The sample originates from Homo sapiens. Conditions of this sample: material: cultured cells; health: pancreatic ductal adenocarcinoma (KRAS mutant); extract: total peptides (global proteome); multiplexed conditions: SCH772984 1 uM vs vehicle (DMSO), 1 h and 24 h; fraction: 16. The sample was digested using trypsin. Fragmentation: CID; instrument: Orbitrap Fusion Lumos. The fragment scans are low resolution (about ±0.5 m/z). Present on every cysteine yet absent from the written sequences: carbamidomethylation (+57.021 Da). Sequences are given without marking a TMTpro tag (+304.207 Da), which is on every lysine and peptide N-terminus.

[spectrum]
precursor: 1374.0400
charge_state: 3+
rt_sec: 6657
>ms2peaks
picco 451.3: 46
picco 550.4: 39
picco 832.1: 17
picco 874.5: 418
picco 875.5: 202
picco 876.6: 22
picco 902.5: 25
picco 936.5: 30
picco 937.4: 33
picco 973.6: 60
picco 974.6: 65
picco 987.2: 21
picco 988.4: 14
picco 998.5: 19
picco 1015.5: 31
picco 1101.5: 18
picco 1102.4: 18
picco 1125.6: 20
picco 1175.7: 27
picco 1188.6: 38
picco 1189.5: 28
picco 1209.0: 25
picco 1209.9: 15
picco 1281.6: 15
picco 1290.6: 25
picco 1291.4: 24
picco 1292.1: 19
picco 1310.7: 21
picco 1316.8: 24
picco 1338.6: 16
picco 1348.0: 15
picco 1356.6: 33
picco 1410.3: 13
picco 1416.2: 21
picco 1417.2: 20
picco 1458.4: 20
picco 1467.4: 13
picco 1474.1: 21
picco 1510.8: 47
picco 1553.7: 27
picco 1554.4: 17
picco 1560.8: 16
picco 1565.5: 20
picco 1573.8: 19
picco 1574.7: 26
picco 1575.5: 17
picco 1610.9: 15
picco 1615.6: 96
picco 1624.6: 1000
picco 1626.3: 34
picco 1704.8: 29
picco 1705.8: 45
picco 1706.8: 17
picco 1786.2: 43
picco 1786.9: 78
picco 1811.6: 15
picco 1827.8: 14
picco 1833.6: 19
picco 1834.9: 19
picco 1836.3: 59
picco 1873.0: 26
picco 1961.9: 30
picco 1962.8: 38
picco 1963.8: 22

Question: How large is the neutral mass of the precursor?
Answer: 4119.098 Da, found by subtracting 1.00728 from the m/z and multiplying the difference by 3.

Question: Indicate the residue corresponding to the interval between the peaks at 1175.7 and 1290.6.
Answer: The spacing of 114.9 matches aspartate (D), whose residue mass is 115.0.

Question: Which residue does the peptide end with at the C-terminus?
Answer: The residue is lysine (K).

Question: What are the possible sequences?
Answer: PVQSWLCDPDAMEQGETPLTMLQSQVPNIVK [0.99]

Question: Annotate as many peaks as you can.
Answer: y1 at 451.3; y2 at 550.4; y5 at 874.5; y5 isotope at 875.5; b5 at 902.5; y14(2+) at 936.5; y6 at 973.6; y15(2+) at 987.2; b6 at 1015.5; b7 at 1175.7; y8 at 1188.6; y8 isotope at 1189.5; y19(2+) at 1209.0; b8 at 1290.6; y9 at 1316.8; b11 at 1573.8; b26-17(2+) at 1615.6; b12 at 1704.8; b14 at 1961.9; b14 isotope at 1962.8

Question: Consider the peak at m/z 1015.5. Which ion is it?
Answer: m/z: 1015.5 | Ion: b6 | Description: the first 6 residues (PVQSWL), charge 1+

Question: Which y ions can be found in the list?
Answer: y1, y2, y5, y6, y8, y9, y14, y15 and y19.